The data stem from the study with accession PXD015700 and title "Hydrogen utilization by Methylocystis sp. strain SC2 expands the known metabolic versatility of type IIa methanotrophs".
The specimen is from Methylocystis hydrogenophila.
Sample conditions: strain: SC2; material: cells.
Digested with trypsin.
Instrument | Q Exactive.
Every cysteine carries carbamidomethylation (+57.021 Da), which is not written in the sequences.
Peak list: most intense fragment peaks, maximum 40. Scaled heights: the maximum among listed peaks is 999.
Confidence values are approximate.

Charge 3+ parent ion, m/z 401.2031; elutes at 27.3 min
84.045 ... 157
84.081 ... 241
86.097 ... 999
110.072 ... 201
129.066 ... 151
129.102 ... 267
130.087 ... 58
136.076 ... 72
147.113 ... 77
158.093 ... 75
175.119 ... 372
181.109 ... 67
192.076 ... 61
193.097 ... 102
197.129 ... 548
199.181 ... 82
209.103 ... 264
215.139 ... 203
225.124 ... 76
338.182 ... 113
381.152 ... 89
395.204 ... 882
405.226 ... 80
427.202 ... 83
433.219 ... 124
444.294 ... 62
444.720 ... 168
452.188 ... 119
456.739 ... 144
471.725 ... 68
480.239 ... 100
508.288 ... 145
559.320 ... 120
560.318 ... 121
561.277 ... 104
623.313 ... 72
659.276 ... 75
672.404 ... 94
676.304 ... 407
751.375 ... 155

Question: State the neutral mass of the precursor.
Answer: 1200.587 Da, from (m/z − 1.00728) × 3.

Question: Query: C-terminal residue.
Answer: It is arginine (R).

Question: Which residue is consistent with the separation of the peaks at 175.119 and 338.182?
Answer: Between the peaks lies a gap of 163.063, matching tyrosine (Y), for which the residue mass is 163.063.

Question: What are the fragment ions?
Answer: [(84.05, "imm. E-H2O"), (86.10, "imm. L/I"), (110.07, "imm. H"), (136.08, "imm. Y"), (158.09, "y1-NH3"), (175.12, "y1"), (181.11, "AH-CO internal"), (209.10, "AH internal"), (215.14, "a2"), (225.12, "b2-H2O"), (338.18, "y2"), (381.15, "HQD internal"), (395.20, "y3"), (433.22, "b4-H2O"), (444.72, "y7++"), (452.19, "AHQD internal"), (471.73, "y8-NH3++"), (480.24, "y8++"), (508.29, "y4"), (561.28, "b5-H2O"), (623.31, "y5"), (676.30, "b6-H2O"), (751.38, "y6")]

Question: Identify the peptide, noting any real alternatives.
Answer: {"EIAHQDIGYR": 0.99}

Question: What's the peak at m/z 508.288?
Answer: m/z 508.288 represents y4, namely the last 4 residues (IGYR), charge 1+.

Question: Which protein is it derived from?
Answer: Translation initiation factor IF-3 (infC, A0A9W6LS55, Methylocystis echinoides), residues 133 to 142; it is shared, with other genes numbering 1.

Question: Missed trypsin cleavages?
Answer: There are none.

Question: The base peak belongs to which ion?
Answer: m/z 86.097 is assigned as imm. L/I, that is, the immonium ion of leucine or isoleucine.